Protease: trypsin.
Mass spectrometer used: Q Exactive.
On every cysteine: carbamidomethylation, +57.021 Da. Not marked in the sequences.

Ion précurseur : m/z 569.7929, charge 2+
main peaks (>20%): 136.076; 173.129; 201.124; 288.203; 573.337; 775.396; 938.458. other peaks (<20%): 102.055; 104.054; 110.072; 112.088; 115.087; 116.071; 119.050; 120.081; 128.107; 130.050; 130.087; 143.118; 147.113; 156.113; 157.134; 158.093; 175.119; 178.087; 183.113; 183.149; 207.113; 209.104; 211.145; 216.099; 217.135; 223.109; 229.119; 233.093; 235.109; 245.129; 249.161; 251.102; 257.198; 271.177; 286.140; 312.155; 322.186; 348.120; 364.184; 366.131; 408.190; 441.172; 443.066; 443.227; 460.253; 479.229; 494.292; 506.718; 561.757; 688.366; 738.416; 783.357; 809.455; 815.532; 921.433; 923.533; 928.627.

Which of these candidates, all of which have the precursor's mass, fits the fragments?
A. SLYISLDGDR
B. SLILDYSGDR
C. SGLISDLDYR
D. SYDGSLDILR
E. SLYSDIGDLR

Choose E, SLYSDIGDLR.

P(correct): 99%
Fragment assignments: 175.12 is y1, 288.20 is y2, 460.25 is y4, 573.34 is y5, 688.37 is y6, 775.40 is y7, 938.46 is y8, 201.12 is b2, 364.18 is b3, 158.09 is y1-NH3, 271.18 is y2-NH3, 443.23 is y4-NH3, 921.43 is y8-NH3, 183.11 is b2-H2O, 173.13 is a2, 223.11 is YS-CO internal, 229.12 is DI internal, 233.09 is YS-H2O internal, 251.10 is YS internal, 286.14 is DIG internal, 348.12 is YSD-H2O internal, 366.13 is YSD internal, 112.09 is Imm-R-NH3, 136.08 is Imm-Y